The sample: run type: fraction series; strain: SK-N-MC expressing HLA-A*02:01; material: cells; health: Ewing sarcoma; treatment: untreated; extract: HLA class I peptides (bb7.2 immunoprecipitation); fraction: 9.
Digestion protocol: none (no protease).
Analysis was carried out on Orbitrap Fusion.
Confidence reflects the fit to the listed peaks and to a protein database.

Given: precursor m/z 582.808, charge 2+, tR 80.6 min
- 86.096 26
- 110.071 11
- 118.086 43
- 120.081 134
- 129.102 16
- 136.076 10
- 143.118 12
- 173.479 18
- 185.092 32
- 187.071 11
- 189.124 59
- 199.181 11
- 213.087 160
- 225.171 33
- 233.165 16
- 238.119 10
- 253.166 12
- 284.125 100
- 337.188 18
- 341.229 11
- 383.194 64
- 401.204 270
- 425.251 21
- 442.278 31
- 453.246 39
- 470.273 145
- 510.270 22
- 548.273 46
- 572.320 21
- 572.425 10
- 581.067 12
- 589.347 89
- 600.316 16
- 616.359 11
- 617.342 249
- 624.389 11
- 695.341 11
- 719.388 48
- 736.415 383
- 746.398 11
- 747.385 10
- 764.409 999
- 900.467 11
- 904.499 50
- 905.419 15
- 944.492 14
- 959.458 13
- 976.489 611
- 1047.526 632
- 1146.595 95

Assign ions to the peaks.
- y1 +V, 118.086
- y2 +A, 189.124
- y4 +PD, 401.204
- y5 +F, 548.273
- y6 +F, 695.341
- b3 +RIA, 341.229
- b4 +E, 470.273
- b5 +F, 617.342
- b6 +F, 764.409
- b8 +PD, 976.489
- b9 +A, 1047.526
- y4-H2O, 383.194
- b2-NH3, 253.166
- b4-NH3, 453.246
- b5-NH3, 600.316
- b6-H2O, 746.398
- b6-NH3, 747.385
- b8-NH3, 959.458
- a4, 442.278
- a5, 589.347
- a6, 736.415
- internal-PD-CO, 185.092
- internal-DA, 187.071
- internal-PD, 213.087
- internal-PDA, 284.125
- L/I immonium, 86.096
- F immonium, 120.081

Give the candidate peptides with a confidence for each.
RIAEFFPDAV
Reliability: near certain
Alternative assignments: none found

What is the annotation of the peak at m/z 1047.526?
Identity of m/z 1047.526: b9 - the first 9 residues (RIAEFFPDA), charge 1+.

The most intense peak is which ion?
mz=764.409; ion=b6; description=the first 6 residues (RIAEFF), charge 1+